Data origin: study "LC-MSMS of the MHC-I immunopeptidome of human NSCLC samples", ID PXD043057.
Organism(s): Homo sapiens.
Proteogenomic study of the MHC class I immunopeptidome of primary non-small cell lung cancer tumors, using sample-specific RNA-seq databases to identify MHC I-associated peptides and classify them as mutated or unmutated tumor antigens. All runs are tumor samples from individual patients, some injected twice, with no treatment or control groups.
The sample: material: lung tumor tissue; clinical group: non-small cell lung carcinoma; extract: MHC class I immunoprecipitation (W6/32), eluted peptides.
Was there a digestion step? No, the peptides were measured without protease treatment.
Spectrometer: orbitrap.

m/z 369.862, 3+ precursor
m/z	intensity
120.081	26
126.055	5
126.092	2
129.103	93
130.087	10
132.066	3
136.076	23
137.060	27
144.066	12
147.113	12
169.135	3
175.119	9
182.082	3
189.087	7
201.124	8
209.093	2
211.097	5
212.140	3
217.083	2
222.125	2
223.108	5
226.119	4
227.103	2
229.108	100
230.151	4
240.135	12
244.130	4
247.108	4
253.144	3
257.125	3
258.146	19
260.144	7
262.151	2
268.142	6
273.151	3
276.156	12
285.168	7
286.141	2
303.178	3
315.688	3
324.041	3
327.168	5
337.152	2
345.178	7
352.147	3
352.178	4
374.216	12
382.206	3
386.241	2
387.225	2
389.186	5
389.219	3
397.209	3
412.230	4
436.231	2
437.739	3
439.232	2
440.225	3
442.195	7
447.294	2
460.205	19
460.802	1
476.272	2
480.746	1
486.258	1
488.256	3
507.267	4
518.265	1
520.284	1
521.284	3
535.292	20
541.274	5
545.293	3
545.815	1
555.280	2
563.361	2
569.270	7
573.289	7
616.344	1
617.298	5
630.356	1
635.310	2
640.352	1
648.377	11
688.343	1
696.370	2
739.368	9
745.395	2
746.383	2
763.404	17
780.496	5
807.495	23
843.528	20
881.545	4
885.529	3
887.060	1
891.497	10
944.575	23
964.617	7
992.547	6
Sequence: DTKDIMKEK [0.99]
Mods: none
Formula: C46H82N12O17S
Intensity explained: 38%
Cleavages seen: 7 of 8
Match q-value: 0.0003
Source protein: Actin-binding protein WASF2 (WASF2, Q9Y6W5)
Protein's organism: Homo sapiens
Observed mass: 1106.564 Da
Residues the ladder does not order: M6-K7
Interpreted peaks:
147.11	y1
276.16	y2
535.29	y4
648.38	y5
763.40	y6
382.21	y6^2
891.50	y7
992.55	y8
217.08	b2
345.18	b3
460.21	b4
573.29	b5
129.10	y1-H2O
130.09	y1-NH3
258.15	y2-H2O
386.24	y3-H2O
387.23	y3-NH3
518.27	y4-NH3
315.69	y5-H2O^2
745.40	y6-H2O
746.38	y6-NH3
437.74	y7-NH3^2
327.17	b3-H2O
442.20	b4-H2O
555.28	b5-H2O
189.09	a2
545.29	a5
389.19	int. MKE
488.26	int. KDIM